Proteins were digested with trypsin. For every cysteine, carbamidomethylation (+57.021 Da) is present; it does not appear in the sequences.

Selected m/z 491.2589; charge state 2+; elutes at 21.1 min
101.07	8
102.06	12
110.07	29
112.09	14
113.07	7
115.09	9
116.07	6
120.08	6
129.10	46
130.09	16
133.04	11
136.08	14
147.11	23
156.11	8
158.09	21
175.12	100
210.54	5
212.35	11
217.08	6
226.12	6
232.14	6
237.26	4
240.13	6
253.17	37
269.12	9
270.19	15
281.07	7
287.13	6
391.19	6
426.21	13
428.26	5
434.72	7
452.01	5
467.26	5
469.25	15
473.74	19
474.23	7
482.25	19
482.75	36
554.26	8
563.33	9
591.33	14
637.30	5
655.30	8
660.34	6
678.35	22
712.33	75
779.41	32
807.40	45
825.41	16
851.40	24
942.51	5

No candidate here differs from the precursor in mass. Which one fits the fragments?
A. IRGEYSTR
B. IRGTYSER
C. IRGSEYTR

Answer B: IRGTYSER.

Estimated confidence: very strong
Peaks accounted for: imm. E (102.06); imm. R-NH3 (112.09); imm. Y (136.08); y1-NH3 (158.09); y1 (175.12); int. SE (217.08); b2-NH3 (253.17); b2 (270.19); y2-NH3 (287.13); y3 (391.19); y7-NH3++ (426.21); b4 (428.26); y7++ (434.72); prec-H2O++ (482.25); prec-NH3++ (482.75); y4 (554.26); a5 (563.33); b5 (591.33); y5-H2O (637.30); y5 (655.30); b6 (678.35); y6 (712.33); a7 (779.41); b7 (807.40); y7-NH3 (851.40)